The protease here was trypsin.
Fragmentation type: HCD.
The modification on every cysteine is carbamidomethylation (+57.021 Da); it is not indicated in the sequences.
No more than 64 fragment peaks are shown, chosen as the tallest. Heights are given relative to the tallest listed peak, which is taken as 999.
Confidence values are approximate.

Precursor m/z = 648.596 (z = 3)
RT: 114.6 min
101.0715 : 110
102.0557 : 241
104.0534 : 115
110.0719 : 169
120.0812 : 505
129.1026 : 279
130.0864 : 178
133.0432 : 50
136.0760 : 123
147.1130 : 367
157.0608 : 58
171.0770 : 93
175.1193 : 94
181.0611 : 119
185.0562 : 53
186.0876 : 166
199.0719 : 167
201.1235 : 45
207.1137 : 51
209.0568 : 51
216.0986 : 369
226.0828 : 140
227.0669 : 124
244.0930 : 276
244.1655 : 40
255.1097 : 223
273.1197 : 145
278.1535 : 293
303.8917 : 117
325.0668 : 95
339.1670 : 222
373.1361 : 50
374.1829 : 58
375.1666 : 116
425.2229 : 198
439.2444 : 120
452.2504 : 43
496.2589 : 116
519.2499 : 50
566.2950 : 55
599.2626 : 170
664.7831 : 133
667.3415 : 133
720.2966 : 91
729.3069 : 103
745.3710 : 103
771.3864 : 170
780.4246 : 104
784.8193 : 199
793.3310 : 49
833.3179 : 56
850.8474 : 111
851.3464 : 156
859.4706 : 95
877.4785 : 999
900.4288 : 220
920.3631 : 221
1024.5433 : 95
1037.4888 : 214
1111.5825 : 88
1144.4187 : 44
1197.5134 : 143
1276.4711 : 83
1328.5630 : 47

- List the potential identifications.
  * NEDQEMCHEFQAFMK 99%

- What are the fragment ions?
  147.1130: y1
278.1535: y2
425.2229: y3
496.2589: y4
771.3864: y6
900.4288: y7
1037.4888: y8
519.2499: y8²⁺
1197.5134: y9
599.2626: y9²⁺
1328.5630: y10
664.7831: y10²⁺
729.3069: y11²⁺
793.3310: y12²⁺
850.8474: y13²⁺
244.0930: b2
129.1026: y1-H2O
130.0864: y1-NH3
720.2966: y11-H2O²⁺
784.8193: y12-NH3²⁺
226.0828: b2-H2O
227.0669: b2-NH3
216.0986: a2
373.1361: internal EDQ
101.0715: immonium Q
102.0557: immonium E
104.0534: immonium M
110.0719: immonium H
120.0812: immonium F
133.0432: immonium C(cam)
851.3464: y13²⁺ M+1

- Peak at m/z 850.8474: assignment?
  That peak, m/z 850.8474, is y13²⁺: the last 13 residues (DQEMCHEFQAFMK), charge 2+.

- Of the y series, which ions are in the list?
  y1, y2, y3, y4, y6, y7, y8, y9, y10, y11, y12 and y13.

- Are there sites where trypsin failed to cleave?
  Zero.